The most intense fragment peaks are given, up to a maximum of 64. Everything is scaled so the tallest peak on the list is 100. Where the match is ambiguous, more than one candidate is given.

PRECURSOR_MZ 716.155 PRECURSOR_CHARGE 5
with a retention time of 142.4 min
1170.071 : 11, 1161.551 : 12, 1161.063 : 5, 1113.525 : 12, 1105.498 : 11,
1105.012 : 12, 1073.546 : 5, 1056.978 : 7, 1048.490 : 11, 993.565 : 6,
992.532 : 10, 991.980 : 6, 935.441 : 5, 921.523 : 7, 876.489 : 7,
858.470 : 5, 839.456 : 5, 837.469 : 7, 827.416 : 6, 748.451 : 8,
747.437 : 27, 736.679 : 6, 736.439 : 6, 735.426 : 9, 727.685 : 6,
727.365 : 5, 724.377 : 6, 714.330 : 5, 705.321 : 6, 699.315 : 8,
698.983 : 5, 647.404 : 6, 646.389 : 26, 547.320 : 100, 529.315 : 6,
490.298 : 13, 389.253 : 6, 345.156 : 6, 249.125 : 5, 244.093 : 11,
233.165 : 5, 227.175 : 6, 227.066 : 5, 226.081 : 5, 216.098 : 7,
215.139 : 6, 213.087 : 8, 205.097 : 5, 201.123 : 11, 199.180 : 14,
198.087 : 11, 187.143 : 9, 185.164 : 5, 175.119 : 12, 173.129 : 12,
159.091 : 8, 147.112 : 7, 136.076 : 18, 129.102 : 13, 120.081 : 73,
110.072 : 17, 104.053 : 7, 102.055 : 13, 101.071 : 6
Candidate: QDPLSHFNM(+15.99)DTLLMTTHNLLFGGTETVGTTLR
Probability correct: 45%
Other candidates: QDPLSHFNMDTLLM(+15.99)TTHNLLFGGTETVGTTLR - 45%
Protein's organism: Mus musculus
Neutral mass: 3575.739 Da
Marked peaks for the leading candidate:
1170.071 : 11 "b20 2+", 1161.551 : 12 "b20-NH3 2+", 1161.063 : 5 "b20-H2O 2+", 1113.525 : 12 "b19 2+", 1105.498 : 11 "unknown",
1105.012 : 12 "b19-NH3 2+", 1073.546 : 5 "unknown", 1056.978 : 7 "b18 2+", 1048.490 : 11 "unknown", 993.565 : 6 "unknown",
992.532 : 10 "unknown", 991.980 : 6 "unknown", 935.441 : 5 "unknown", 921.523 : 7 "unknown", 876.489 : 7 "y8",
858.470 : 5 "unknown", 839.456 : 5 "unknown", 837.469 : 7 "unknown", 827.416 : 6 "unknown", 748.451 : 8 "unknown",
747.437 : 27 "y7", 736.679 : 6 "unknown", 736.439 : 6 "unknown", 735.426 : 9 "unknown", 727.685 : 6 "unknown",
727.365 : 5 "unknown", 724.377 : 6 "unknown", 714.330 : 5 "unknown", 705.321 : 6 "unknown", 699.315 : 8 "b12-H2O 2+",
698.983 : 5 "unknown", 647.404 : 6 "unknown", 646.389 : 26 "y6", 547.320 : 100 "y5", 529.315 : 6 "y5-H2O",
490.298 : 13 "y4", 389.253 : 6 "y3", 345.156 : 6 "unknown", 249.125 : 5 "unknown", 244.093 : 11 "b2",
233.165 : 5 "unknown", 227.175 : 6 "unknown", 227.066 : 5 "b2-NH3", 226.081 : 5 "b2-H2O", 216.098 : 7 "a2",
215.139 : 6 "internal TL", 213.087 : 8 "internal DP", 205.097 : 5 "internal FG", 201.123 : 11 "internal LS", 199.180 : 14 "unknown",
198.087 : 11 "unknown", 187.143 : 9 "internal TL-CO", 185.164 : 5 "unknown", 175.119 : 12 "y1", 173.129 : 12 "internal LS-CO",
159.091 : 8 "unknown", 147.112 : 7 "unknown", 136.076 : 18 "unknown", 129.102 : 13 "unknown", 120.081 : 73 "imm. F",
110.072 : 17 "imm. H", 104.053 : 7 "imm. M", 102.055 : 13 "imm. E", 101.071 : 6 "a1"
Probable co-eluting peptide: LLSHC(+57.02)LLVTLASHHPADFTPAVHASLDKFLASVSTVLTSK (6+), giving 147.112 y1, 227.175 b2, 724.377 b6, 735.426 y7, 837.469 b7, 921.523 y9

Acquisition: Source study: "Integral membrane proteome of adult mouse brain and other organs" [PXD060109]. The sample was sourced from Mus musculus. The sample: genotype: wild type; material: lung; extract: integral membrane fraction (carbonate-extracted); time: adult. Proteolysis: trypsin.